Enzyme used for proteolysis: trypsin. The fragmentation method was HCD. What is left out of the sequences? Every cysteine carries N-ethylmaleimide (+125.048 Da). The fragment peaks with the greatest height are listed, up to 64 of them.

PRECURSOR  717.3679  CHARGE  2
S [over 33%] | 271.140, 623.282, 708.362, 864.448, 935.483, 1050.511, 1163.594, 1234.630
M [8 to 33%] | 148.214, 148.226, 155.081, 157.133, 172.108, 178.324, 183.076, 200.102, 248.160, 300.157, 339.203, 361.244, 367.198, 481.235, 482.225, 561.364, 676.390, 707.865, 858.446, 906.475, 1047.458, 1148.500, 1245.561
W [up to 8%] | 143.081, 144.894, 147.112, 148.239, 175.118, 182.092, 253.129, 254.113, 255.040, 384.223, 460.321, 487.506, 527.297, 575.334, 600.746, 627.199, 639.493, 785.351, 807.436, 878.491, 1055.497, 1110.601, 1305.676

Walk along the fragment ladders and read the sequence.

The precursor at m/z 717.3679, charge 2+, has a neutral mass of 1432.721 Da.

y series, reading in from the C-terminus, initial value water plus a proton (19.018):
y1 147.112: +128.094 = K
y2 248.160: +101.048 = T
y3 361.244: +113.084 = L/I
y5 561.364: +200.120 = tentatively L/I + S, or T + V, order unknown
y6 676.390: +115.026 = D
y8 864.448: +188.058 = tentatively G + M, order unknown
y9 935.483: +71.035 = A
y10 1050.511: +115.028 = D
y11 1163.594: +113.083 = L/I
y12 1234.630: +71.036 = A
y13 1305.676: +71.046 = A
From the final y ion to the whole peptide (MH+): 128.05 = Q

b ladder (N-terminus first), start = proton (1.007):
b2 200.102: +199.095 = tentatively A + Q, order unknown
b3 271.140: +71.038 = A
b4 384.223: +113.083 = L/I

From these steps alone: QAALDA(188.058 Da)D(200.120 Da)LTK. Any L could be I.

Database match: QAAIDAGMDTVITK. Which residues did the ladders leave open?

GM weighs 188.062, for the gap of 188.058.
TV weighs 200.116, for the gap of 200.120.
Total: 1432.723 Da calculated, 1432.721 Da from the precursor.

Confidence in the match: near certain
Labelled peaks:
147.112	y1 +K
248.160	y2 +T
361.244	y3 +I
561.364	y5 +TV
676.390	y6 +D
864.448	y8 +GM
935.483	y9 +A
1050.511	y10 +D
1163.594	y11 +I
1234.630	y12 +A
1305.676	y13 +A
200.102	b2 +QA
271.140	b3 +A
384.223	b4 +I
182.092	b2-H2O
183.076	b2-NH3
253.129	b3-H2O
254.113	b3-NH3
367.198	b4-NH3
481.235	b5-H2O
482.225	b5-NH3
172.108	a2
708.362	precursor-H2O++
143.081	internal AA
300.157	internal AID